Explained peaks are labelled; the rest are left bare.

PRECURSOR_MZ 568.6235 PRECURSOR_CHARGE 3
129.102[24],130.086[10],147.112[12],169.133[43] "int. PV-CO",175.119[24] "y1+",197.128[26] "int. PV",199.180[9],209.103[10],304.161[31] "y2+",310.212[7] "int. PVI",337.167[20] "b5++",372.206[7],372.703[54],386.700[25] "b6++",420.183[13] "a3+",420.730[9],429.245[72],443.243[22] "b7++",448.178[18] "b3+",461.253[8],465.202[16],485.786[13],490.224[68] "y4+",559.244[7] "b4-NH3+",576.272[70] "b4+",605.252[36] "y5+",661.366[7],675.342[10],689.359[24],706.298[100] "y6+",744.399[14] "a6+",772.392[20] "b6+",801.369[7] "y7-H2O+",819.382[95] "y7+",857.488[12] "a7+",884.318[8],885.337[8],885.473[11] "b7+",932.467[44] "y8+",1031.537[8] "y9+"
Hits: {"RC[+57.0215]MKPVILTDGEER": 0.99}
Formula: C70H122N22O23S2 | Theoretical neutral mass: 1702.8495 Da | Order taken from the database: R1-M3, G11-E12

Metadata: Species listed for the study: Aedes aegypti and Dengue virus. Digestion of the proteins employed trypsin.